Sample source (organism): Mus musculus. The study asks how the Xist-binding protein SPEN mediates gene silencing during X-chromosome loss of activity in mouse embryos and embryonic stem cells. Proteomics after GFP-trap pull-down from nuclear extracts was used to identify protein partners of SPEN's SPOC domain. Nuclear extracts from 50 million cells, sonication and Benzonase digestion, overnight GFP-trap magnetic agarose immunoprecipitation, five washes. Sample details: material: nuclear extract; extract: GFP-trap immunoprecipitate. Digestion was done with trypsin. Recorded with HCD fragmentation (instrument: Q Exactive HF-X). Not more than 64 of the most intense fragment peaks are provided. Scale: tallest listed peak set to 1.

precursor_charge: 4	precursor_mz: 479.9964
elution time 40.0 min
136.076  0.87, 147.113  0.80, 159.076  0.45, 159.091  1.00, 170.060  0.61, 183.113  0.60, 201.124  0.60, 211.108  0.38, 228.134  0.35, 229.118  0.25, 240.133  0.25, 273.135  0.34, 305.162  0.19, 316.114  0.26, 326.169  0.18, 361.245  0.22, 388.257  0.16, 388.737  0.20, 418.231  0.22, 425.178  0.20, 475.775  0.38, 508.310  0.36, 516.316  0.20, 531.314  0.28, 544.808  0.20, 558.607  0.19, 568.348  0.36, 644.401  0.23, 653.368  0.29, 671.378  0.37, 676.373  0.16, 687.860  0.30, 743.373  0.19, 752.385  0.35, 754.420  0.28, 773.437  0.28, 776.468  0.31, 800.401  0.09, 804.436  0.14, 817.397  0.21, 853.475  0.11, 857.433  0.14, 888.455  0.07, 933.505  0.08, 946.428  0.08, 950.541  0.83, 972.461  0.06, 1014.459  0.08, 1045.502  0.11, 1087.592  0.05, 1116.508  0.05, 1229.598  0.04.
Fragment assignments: 147.113: y1 +K | 388.257: y3 +LQ | 516.316: y4 +Q | 653.368: y5 +H | 754.420: y6 +T | 950.541: y8 +PV | 475.775: y8++ | 1087.592: y9 +H | 687.860: y12++ +DTA | 752.385: y13++ +E | 228.134: b2 +LN | 933.505: y8-NH3 | 743.373: y13-H2O++ | 211.108: b2-NH3 | 425.178: int. DTAH | 159.091: imm. W
Best hit: LNWEDTAHPVTHQLQK - firm
Monoisotopic mass: 1915.9541 Da
Mass error: +1.3 ppm
Matched intensity: 39%
Backbone bonds with an ion: 10 of 15
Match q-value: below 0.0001
From protein: DBF4-type zinc finger-containing protein 2 homolog (Zdbf2, Q5SS00)